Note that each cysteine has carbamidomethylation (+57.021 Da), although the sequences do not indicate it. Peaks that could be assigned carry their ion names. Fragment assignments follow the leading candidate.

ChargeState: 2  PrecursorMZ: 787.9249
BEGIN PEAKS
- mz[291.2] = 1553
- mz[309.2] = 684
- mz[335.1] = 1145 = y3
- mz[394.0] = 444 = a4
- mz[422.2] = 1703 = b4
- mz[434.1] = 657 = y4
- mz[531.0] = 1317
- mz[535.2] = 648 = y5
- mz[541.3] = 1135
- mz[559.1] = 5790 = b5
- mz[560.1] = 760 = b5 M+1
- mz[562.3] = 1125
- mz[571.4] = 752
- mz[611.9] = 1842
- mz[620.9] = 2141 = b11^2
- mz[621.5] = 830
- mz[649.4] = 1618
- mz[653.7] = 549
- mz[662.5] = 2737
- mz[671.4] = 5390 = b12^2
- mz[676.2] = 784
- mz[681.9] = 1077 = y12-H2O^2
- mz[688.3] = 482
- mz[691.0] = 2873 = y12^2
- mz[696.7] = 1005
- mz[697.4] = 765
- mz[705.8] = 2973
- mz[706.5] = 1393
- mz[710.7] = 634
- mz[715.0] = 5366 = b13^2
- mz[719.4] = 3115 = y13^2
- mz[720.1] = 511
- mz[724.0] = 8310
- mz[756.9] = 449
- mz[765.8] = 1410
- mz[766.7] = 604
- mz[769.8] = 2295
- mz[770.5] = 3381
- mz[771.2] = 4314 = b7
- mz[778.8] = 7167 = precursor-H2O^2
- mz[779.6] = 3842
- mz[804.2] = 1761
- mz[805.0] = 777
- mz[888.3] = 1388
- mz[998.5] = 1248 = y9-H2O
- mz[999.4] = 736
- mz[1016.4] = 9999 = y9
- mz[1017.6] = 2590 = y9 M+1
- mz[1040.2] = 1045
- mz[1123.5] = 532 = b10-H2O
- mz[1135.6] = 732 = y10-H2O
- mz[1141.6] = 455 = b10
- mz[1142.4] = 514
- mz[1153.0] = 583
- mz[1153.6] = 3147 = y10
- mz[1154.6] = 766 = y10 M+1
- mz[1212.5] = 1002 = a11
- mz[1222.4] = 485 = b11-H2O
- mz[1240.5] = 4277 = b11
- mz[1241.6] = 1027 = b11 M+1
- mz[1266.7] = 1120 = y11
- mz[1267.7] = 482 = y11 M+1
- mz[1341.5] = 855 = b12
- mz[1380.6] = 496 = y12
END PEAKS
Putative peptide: HGNLHPDRITVTSK
Confidence: 99%
Formula: C67H111N23O21
Calculated monoisotopic mass: 1573.8325 Da
Intensity explained: 59%
Bonds covered: 11 of 13
Protein: Dihydroxy-acid dehydratase (ilvD, A0A2T5IPE6)
Location: 333-346
Organism: Trichococcus patagoniensis
Order not fixed by the main ion series: P6-D7, R8-I9

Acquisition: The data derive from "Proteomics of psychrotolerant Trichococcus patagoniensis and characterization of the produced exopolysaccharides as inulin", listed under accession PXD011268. The sample was obtained from Trichococcus patagoniensis. The sample: strain: DSM 18806T; material: cells; treatment: growth at 30 °C; extract: French press lysate, in-gel tryptic digest; fraction: gel slice b. Proteolysis: trypsin. For these measurements the instrument was LTQ Orbitrap and fragmentation was done by CID. MS2 resolution: low (0.5 m/z tolerance).